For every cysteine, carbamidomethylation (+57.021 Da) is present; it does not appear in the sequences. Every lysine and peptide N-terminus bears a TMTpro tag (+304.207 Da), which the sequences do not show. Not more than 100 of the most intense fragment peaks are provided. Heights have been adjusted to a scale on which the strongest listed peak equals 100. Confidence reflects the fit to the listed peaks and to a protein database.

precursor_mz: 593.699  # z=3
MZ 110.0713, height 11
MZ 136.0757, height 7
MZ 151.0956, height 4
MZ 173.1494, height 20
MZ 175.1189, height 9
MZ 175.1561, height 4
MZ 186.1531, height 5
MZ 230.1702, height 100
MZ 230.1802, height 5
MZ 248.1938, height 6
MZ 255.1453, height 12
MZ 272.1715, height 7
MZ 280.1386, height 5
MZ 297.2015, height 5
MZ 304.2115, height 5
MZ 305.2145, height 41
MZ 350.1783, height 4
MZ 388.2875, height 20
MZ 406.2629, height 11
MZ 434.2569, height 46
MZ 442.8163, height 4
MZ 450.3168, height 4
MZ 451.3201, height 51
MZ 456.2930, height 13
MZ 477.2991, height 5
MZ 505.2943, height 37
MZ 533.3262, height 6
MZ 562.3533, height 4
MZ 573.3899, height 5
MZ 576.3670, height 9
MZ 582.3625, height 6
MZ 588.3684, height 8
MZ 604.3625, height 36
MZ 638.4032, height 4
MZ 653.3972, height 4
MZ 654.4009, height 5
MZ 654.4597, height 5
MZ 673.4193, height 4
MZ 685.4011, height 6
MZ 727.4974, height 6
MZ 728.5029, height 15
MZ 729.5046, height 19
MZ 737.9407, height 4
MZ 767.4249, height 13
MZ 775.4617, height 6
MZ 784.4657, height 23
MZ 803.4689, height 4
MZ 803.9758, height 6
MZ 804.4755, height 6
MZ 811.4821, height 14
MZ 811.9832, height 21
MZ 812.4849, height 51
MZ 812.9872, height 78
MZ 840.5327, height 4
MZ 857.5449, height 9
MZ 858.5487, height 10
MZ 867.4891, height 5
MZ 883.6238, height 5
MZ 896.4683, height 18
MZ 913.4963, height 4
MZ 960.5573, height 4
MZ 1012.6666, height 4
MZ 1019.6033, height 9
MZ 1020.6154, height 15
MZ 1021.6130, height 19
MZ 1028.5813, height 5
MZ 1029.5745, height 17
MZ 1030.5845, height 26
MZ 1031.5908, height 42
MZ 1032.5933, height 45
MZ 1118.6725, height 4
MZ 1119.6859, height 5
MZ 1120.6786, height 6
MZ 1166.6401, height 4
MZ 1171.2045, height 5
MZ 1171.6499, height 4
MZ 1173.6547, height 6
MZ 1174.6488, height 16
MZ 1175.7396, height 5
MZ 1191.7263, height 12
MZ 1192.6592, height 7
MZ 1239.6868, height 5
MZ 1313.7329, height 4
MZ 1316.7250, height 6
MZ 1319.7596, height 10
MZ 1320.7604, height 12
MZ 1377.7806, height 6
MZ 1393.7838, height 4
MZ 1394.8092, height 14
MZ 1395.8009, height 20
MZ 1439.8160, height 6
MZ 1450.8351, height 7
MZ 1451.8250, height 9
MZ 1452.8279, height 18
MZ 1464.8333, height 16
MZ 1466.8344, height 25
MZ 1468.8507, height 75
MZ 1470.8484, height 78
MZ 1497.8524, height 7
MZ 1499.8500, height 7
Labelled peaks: 451.3201 [y1 +K]; 883.6238 [y2 +K]; 1012.6666 [y3 +E]; 588.3684 [y4++ +Y]; 673.4193 [y6++ +AV]; 434.2569 [b1 +E]; 505.2943 [b2 +A]; 604.3625 [b3 +V]; 767.4249 [b4 +Y]; 896.4683 [b5 +E]; 406.2629 [a1]; 477.2991 [a2]; 576.3670 [a3]; 136.0757 [Y immonium]; 305.2145 [intact tag]
Potential peptides:
- EAVYEKK (prob. 99%)
Mods: only the fixed ones
Elemental formula: C63[13C]21H138N12[15N]6O22
Calculated mass: 1778.0760 Da
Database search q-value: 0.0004
Species: Homo sapiens
Residues whose order the peaks leave open: none

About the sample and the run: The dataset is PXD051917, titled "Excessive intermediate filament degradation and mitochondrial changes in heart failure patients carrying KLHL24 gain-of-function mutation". The biological source of the sample is Homo sapiens. The peptides result from digestion with trypsin. Peptides were fragmented with HCD and the spectra were recorded on Orbitrap Exploris 480.